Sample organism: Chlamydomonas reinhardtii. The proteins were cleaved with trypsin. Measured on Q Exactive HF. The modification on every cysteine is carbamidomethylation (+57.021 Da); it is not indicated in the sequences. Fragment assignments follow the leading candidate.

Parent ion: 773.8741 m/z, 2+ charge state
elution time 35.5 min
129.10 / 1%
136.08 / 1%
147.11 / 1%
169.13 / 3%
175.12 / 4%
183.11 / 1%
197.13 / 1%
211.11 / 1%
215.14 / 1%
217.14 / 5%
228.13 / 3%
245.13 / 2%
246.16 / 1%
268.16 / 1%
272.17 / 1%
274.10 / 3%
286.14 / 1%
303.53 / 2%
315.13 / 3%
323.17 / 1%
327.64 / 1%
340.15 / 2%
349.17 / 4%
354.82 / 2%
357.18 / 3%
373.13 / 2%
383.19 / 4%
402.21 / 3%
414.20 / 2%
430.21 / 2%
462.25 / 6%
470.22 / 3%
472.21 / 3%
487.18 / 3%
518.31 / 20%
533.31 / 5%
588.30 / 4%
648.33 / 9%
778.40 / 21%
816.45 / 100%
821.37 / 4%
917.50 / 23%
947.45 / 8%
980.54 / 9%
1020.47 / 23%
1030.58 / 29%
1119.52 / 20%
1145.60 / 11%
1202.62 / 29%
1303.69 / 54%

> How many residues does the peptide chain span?
The peptide is 13 residues long.

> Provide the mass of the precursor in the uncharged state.
Result 1545.734 Da; calc: (m/z − 1.00728) × 2.

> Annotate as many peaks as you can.
147.11 = y(1) +K; 349.17 = y(3) +SD; 462.25 = y(4) +L; 648.33 = y(5) +W; 1020.47 = y(8) +NEE; 1119.52 = y(9) +V; 228.13 = b(2) +LN; 357.18 = b(3) +E; 129.10 = y(1)-H2O; 211.11 = b(2)-NH3; 340.15 = b(3)-NH3

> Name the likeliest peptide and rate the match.
LNEAVNEEWLSDK, probability 99%